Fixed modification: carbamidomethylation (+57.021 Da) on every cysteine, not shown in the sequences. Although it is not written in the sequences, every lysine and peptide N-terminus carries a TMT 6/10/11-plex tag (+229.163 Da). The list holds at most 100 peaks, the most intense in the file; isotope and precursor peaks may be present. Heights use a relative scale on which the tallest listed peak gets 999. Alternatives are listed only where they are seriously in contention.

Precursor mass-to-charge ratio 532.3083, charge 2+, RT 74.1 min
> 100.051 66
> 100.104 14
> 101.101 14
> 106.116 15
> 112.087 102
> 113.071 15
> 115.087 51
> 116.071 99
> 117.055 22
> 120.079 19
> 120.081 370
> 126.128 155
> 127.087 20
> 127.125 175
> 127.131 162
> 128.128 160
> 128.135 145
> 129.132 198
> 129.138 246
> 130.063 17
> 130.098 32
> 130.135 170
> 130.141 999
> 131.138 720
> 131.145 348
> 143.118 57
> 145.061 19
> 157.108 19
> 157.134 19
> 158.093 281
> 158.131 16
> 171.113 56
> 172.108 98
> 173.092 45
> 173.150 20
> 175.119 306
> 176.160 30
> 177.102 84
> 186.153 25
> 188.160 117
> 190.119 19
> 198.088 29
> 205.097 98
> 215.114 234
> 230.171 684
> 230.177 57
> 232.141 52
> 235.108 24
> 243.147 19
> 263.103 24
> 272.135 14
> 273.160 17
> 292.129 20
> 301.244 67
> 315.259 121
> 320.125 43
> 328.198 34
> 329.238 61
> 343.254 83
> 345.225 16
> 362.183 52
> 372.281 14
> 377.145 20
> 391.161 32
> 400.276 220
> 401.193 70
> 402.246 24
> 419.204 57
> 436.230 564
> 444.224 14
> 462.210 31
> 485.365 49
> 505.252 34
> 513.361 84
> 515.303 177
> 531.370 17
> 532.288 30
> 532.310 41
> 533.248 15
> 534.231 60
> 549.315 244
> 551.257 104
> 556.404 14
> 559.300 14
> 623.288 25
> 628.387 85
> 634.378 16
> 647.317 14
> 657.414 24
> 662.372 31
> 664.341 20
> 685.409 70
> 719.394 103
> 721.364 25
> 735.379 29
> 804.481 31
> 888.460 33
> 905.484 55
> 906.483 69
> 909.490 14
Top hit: VADFGLGR
Confidence: firm
Modified residues: only the fixed ones | Monoisotopic mass: 1062.6025 Da | Backbone bonds with an ion: 7 of 7 | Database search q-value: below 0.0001 | Measured neutral mass: 1062.602 Da | Order not fixed by the main ion series: none
Annotation: 112.087 imm(R-17) | 120.081 imm(F) | 126.128 tag reporter | 127.125 tag reporter | 127.131 tag reporter | 128.128 tag reporter | 128.135 tag reporter | 129.132 tag reporter | 129.138 tag reporter | 130.135 tag reporter | 130.141 tag reporter | 131.138 tag reporter | 131.145 tag reporter | 157.108 y1-18 | 158.093 y1-17 | 175.119 y1 | 215.114 y2-17 | 230.171 whole tag | 232.141 y2 | 301.244 a1 | 320.125 internal DFG | 328.198 y3-17 | 329.238 b1 | 345.225 y3 | 372.281 a2 | 391.161 internal ADFG | 400.276 b2 | 402.246 y4 | 515.303 b3 | 532.310 precursor(2+) | 549.315 y5 | 634.378 a4 | 647.317 y6-17 | 662.372 b4 | 664.341 y6 | 719.394 b5 | 735.379 y7

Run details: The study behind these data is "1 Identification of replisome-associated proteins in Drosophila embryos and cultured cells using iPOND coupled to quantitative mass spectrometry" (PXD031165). Sample origin: Drosophila melanogaster. The protein sample was treated with trypsin for digestion. Ion dissociation was performed by HCD.